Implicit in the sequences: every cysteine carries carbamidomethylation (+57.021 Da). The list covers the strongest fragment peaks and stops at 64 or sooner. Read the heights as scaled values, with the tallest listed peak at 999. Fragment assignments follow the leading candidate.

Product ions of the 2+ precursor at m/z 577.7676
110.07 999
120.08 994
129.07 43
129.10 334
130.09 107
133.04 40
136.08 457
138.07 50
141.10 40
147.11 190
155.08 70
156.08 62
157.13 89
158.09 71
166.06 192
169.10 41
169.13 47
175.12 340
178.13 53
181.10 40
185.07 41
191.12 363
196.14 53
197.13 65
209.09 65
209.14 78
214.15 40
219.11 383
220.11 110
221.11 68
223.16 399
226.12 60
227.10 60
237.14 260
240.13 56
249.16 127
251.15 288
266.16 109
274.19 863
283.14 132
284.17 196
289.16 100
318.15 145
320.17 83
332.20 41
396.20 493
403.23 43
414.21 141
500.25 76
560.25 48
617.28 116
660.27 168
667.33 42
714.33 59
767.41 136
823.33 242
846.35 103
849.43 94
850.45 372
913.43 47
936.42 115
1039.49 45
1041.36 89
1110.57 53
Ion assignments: y1 (147.11), y2 (284.17), y4 (500.25), y5 (660.27), y6 (823.33), y7 (936.42), b2 (219.11), b3 (332.20), y1-H2O (129.10), y1-NH3 (130.09), y2-H2O (266.16), a2 (191.12), imm. H (110.07), imm. F (120.08), imm. C(cam) (133.04), imm. Y (136.08)
Shortlist:
#1 FALYCSEHK, 0.99
PTMs: only the fixed ones
Mass error: -1.7 ppm
Backbone bonds with an ion: 6 of 8
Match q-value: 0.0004
Measured neutral mass: 1153.521 Da
Order not shown by the fragments: F1-A2, S6-E7

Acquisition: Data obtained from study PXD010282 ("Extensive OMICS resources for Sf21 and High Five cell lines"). The study's record names Spodoptera frugiperda and Trichoplusia ni. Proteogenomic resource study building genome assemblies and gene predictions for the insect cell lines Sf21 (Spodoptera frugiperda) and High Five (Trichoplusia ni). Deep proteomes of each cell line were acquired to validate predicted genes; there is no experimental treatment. Digestion: trypsin. Multiply charged fragments may be listed at their singly charged m/z, since the data were charge-deconvoluted.